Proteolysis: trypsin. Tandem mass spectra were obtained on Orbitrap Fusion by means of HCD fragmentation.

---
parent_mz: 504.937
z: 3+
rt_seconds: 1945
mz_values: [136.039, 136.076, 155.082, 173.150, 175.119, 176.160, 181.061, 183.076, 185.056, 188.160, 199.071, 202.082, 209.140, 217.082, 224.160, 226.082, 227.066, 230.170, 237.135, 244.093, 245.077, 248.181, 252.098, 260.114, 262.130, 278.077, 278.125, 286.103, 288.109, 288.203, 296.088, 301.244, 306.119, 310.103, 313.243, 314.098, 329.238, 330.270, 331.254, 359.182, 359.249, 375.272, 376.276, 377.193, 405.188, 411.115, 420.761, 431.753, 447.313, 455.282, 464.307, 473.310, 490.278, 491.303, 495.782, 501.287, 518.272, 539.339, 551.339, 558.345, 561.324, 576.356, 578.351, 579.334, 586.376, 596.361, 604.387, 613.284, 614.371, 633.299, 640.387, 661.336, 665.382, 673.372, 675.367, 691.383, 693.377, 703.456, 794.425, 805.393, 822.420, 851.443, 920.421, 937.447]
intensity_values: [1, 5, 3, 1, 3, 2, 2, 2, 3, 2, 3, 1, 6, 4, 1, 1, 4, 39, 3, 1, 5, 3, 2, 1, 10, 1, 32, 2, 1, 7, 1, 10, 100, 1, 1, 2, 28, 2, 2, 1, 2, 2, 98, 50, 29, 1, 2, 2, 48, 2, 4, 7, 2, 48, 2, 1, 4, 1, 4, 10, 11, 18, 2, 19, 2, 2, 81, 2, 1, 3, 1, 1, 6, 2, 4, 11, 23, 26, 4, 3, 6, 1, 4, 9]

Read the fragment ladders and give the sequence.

For the precursor at m/z 504.937 in charge state 3+, the neutral mass is 1511.789 Da.

In the y series, reading runs from the C-terminus and begins at water plus a proton (19.018):
y1 376.276: +357.258 = K(+229.16)
y2 447.313: +71.037 = A
y3 576.356: +129.043 = E
y4 691.383: +115.027 = D
Remaining mass between the last y ion and MH+: 821.41 = residues not identified by this step

The b series is read from the N-terminus and starts from a proton (1.007):
b1 329.238: +328.231 = V with the terminal +229.16
b3 579.334: +250.096 = a gap, perhaps C + F, or S + Y
b4 693.377: +114.043 = N
b5 822.420: +129.043 = E
b6 937.447: +115.027 = D
Interval from the last b ion to the full peptide (MH+ less H2O): 557.34 = residues not identified by this step

Combined: (tmt)-V<gap 250.096>NEDEAK(tmt). These steps give only the mass of each gap.

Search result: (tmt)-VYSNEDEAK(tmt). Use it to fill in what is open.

YS accounts for the 250.096 gap (calc. 250.095).
Its calculated mass is 1511.787 Da, and the precursor gives 1511.789.

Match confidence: high, 99%
What each peak is:
136.076: Y immonium
224.160: y2²⁺
230.170: tag ion
301.244: a1
329.238: b1
359.249: y1-NH3
376.276: y1
447.313: y2
464.307: a2
551.339: a3
558.345: y3-H2O
561.324: b3-H2O
576.356: y3
579.334: b3
665.382: a4
673.372: y4-H2O
675.367: b4-H2O
691.383: y4
693.377: b4
794.425: a5
805.393: b5-NH3
822.420: b5
920.421: b6-NH3
937.447: b6